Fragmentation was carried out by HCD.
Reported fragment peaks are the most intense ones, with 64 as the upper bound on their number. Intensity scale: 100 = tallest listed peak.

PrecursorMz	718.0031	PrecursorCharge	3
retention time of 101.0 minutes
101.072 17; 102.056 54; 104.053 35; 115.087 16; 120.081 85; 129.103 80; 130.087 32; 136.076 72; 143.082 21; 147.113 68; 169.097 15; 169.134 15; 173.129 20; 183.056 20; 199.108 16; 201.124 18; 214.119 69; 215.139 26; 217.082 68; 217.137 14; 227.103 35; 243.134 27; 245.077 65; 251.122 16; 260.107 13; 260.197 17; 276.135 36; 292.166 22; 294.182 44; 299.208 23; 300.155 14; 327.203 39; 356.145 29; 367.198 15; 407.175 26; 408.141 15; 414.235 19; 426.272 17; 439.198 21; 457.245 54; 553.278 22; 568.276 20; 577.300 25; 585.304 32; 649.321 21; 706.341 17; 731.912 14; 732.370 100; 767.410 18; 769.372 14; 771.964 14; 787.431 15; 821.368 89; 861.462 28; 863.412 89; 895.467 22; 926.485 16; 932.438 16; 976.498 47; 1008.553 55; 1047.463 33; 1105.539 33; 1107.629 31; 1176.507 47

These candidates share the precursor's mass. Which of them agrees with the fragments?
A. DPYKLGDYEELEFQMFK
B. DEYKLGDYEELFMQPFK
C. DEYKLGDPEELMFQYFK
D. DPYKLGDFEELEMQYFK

C, DEYKLGDPEELMFQYFK. Matched b and y ions per candidate: 3 for A, 7 for B, 16 for C and 4 for D.

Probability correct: 99%
Assigned peaks: 732.370 = y5, 821.368 = b7, 863.412 = y6, 120.081 = imm. F, 129.103 = y1-H2O, 136.076 = imm. Y, 147.113 = y1, 217.082 = a2, 245.077 = b2, 457.245 = y3, 102.056 = imm. E, 1176.507 = b10, 976.498 = y7, 294.182 = y2, 276.135 = int. FQ, 104.053 = imm. M, 227.103 = int. PE, 1047.463 = b9, 1105.539 = y8, 130.087 = y1-NH3, 585.304 = y4, 356.145 = int. PEE, 243.134 = int. EL, 407.175 = int. MFQ, 215.139 = int. EL-CO, 299.208 = int. KLG, 292.166 = int. YK, 553.278 = y8^2, 649.321 = b5, 439.198 = int. FQY, 568.276 = y4-NH3, 414.235 = int. KLGD, 706.341 = b6, 101.072 = imm. Q, 199.108 = int. PE-CO, 408.141 = b3, 260.107 = b4-NH3^2